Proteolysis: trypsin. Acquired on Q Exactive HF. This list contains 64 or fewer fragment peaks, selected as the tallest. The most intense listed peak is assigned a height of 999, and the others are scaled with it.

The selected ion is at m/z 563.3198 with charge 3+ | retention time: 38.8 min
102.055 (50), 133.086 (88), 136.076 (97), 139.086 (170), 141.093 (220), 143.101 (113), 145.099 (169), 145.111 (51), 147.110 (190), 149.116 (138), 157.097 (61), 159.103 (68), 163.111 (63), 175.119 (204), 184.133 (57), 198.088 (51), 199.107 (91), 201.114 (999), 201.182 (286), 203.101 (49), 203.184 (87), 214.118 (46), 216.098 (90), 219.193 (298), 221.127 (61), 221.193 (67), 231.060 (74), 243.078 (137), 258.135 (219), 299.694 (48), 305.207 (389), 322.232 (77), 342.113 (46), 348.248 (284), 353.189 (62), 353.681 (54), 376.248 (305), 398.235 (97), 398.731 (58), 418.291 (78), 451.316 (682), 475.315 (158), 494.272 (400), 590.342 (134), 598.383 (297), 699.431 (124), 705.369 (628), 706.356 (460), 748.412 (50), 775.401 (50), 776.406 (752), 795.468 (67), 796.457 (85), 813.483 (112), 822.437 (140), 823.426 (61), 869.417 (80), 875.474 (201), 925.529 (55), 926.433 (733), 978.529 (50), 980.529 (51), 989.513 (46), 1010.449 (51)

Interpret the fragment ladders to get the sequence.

For precursor m/z 563.3198 and charge 3+: neutral mass 1686.938 Da.

y series, read from the C-terminus, beginning at water plus a proton (19.018):
y1 451.316: +432.298 = K(+304.21)
y2 598.383: +147.067 = F
y3 699.431: +101.048 = T
Final y -> MH+: 988.51 = unidentified residues

The b ions, taken from the N-terminus, build up from a proton (1.007):
b1 376.248: +375.241 = A with the terminal +304.21
b2 475.315: +99.067 = V
b3 590.342: +115.027 = D
b4 705.369: +115.027 = D
b5 776.406: +71.037 = A
b6 875.474: +99.068 = V
b7 989.513: +114.039 = N
How far from the last b ion to MH+ minus water? 680.42 = unidentified residues

Sequence matched: [iTRAQ8plex]-AVDDAVNTFK[iTRAQ8plex] (theoretical mass 1686.940 Da).

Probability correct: 99%
Annotation: 451.32 [y1] | 598.38 [y2] | 299.69 [y2^2+] | 699.43 [y3] | 376.25 [b1] | 475.32 [b2] | 590.34 [b3] | 705.37 [b4] | 776.41 [b5] | 875.47 [b6] | 989.51 [b7] | 795.47 [y4-H2O] | 398.24 [y4-H2O^2+] | 398.73 [y4-NH3^2+] | 748.41 [a5]